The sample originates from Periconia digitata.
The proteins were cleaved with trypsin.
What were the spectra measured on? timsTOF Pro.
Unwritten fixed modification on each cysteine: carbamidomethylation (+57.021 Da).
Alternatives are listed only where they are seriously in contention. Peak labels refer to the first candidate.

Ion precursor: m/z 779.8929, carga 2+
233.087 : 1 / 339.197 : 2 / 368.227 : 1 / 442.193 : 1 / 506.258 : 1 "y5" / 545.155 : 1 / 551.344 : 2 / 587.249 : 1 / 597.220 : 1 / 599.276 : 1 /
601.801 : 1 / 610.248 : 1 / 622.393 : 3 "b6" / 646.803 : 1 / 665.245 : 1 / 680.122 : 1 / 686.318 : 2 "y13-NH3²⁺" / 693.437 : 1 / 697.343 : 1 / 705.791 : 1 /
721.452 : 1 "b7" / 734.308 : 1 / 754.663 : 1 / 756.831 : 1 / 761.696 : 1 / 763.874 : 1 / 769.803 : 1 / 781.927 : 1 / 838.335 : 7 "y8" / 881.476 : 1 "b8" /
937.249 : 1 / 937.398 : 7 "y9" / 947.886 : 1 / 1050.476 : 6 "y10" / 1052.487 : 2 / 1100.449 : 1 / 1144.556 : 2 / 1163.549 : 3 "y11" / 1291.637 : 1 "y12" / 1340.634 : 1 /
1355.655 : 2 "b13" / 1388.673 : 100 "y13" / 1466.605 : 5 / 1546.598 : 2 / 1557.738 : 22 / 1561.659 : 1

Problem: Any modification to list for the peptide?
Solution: No modifications to list.

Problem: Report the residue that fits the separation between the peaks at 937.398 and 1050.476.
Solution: With a residue mass of 113.084, leucine or isoleucine (L/I) matches the gap of 113.078.

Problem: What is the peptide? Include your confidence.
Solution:
1. GLPQIIVCGDQSSGK | confident, 99%

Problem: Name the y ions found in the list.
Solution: y5, y8, y9, y10, y11, y12 and y13.

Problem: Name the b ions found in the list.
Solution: b6, b7, b8 and b13.

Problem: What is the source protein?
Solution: Uncharacterized protein (PDIGIT_LOCUS13086, A0A9W4XYL3), residues 44 to 58.